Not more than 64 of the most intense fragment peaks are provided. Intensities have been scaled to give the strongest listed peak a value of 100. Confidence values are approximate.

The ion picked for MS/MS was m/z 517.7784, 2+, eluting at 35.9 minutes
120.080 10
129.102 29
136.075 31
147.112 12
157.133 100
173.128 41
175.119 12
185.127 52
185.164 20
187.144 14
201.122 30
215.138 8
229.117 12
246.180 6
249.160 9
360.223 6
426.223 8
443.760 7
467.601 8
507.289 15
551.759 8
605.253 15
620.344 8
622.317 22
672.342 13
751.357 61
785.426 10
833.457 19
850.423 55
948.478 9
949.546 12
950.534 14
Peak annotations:
* 147.112 = y1 +K
* 246.180 = y2 +V
* 360.223 = y3 +N
* 507.289 = y4 +F
* 622.317 = y5 +D
* 751.357 = y6 +E
* 850.423 = y7 +V
* 185.127 = b2 +AL
* 129.102 = y1-H2O
* 157.133 = a2
* 201.122 = int. VE-CO
* 229.117 = int. VE
* 120.080 = F immonium
Best candidate: ALVEDFNVK
Posterior probability: 99%
Also possible: nothing close
Molecular formula: C47H75N11O15 | Monoisotopic mass: 1033.5444 Da | Mass error: -2.1 ppm | Bonds covered: 7 of 8 | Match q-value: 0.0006 | From protein: Chromodomain and Helicase Domain protein (chd-7, O61845) | Precursor neutral mass: 1033.542 Da | Order not shown by the fragments: A1-L2

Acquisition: Species: Caenorhabditis elegans. Experimental condition: material: embryos; treatment: heat stress (26 °C); extract: GFP-Trap immunoprecipitation. The digestion used trypsin. Instrument: Orbitrap Exploris 480 (fragmentation by HCD).